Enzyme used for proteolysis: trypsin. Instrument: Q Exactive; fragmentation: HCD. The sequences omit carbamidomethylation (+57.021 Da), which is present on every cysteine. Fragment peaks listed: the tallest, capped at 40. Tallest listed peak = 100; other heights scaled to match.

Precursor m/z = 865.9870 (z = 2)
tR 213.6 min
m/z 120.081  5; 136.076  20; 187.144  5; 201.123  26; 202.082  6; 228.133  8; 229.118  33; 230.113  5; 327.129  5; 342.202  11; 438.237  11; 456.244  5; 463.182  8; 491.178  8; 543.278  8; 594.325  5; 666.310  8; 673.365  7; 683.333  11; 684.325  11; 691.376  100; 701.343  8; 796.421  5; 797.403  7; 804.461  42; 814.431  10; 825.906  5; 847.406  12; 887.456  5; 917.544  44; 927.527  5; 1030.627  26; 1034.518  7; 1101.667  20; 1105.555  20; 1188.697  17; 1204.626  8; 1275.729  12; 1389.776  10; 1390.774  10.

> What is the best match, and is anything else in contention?
DILNSSAIILPGVGSFK
Confidence: very strong

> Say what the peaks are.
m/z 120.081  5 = imm F; 136.076  20 = unknown; 187.144  5 = unknown; 201.123  26 = a2; 202.082  6 = NS internal; 228.133  8 = LN internal; 229.118  33 = b2; 230.113  5 = unknown; 327.129  5 = unknown; 342.202  11 = b3; 438.237  11 = y4; 456.244  5 = b4; 463.182  8 = unknown; 491.178  8 = unknown; 543.278  8 = b5; 594.325  5 = y6; 666.310  8 = unknown; 673.365  7 = y7-18; 683.333  11 = b7-18; 684.325  11 = b7-17; 691.376  100 = y7; 701.343  8 = b7; 796.421  5 = b8-18; 797.403  7 = b8-17; 804.461  42 = y8; 814.431  10 = b8; 825.906  5 = unknown; 847.406  12 = unknown; 887.456  5 = unknown; 917.544  44 = y9; 927.527  5 = unknown; 1030.627  26 = y10; 1034.518  7 = unknown; 1101.667  20 = y11; 1105.555  20 = unknown; 1188.697  17 = y12; 1204.626  8 = unknown; 1275.729  12 = y13; 1389.776  10 = y14; 1390.774  10 = y14 13C.

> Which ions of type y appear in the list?
y4, y6, y7, y8, y9, y10, y11, y12, y13 and y14.

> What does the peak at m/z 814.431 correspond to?
That's b8 at m/z 814.431, in other words the first 8 residues (DILNSSAI), charge 1+.

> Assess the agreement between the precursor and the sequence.
Error -1.1 ppm vs. calculated m/z 865.9880.

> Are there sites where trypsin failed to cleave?
Missed sites: 0.